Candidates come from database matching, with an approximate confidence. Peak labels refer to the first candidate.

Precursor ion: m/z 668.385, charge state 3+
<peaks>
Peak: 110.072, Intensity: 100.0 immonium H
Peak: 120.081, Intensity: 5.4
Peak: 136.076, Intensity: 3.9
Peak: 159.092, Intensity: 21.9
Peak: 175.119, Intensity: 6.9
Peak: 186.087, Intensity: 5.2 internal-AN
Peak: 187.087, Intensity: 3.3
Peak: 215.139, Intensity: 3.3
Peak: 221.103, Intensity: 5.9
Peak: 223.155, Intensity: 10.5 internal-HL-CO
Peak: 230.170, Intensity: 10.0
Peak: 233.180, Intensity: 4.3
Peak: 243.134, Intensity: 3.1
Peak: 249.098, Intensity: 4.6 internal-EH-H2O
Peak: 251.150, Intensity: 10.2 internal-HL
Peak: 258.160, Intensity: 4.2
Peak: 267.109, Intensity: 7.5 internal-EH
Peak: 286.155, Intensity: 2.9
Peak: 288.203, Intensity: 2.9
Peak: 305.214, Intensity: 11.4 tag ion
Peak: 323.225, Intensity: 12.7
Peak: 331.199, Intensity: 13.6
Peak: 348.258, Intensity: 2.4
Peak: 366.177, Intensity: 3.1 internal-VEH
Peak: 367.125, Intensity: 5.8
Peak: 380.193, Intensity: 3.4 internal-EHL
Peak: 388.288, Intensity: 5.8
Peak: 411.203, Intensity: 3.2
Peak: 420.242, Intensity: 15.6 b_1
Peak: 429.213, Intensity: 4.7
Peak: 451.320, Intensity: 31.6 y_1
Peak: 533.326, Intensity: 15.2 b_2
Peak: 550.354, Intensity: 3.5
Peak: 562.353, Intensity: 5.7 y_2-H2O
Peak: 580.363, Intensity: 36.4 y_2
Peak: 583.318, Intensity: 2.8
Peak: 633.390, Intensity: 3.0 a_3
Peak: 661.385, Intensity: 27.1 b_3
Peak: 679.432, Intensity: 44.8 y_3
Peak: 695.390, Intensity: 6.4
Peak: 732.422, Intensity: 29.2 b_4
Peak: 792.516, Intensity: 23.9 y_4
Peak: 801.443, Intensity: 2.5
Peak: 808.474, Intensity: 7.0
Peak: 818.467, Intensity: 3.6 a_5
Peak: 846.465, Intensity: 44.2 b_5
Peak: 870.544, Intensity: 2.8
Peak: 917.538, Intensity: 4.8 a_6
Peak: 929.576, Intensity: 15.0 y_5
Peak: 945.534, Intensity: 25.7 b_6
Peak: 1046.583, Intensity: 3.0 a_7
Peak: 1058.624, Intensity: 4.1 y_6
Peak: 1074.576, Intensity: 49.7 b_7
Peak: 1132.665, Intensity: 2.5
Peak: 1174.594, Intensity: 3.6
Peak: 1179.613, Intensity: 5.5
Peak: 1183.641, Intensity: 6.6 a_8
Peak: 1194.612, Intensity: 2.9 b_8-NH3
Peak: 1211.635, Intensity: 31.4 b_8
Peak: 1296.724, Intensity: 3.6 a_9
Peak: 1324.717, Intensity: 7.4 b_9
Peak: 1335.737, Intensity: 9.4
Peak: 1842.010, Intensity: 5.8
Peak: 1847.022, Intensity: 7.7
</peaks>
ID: [TMTpro]-DLQANVEHLVQ[Deamidated]K[TMTpro] (firm, 99%)
Formula: C76[13C]14H149N19[15N]4O27
Calculated monoisotopic mass: 2002.1344 Da
Bond coverage: 11 of 11
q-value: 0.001
Protein: ATP-dependent 6-phosphofructokinase, muscle type (PFKM, P08237)
Position in protein: 604-615
Species: Homo sapiens
Residues whose order the peaks leave open: none

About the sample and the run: Biological source: Homo sapiens. Digestion protease: trypsin. Spectra were acquired on Q Exactive HF-X. These are deconvoluted peaks, so an ion of higher charge, the precursor included, can appear at its 1+ m/z.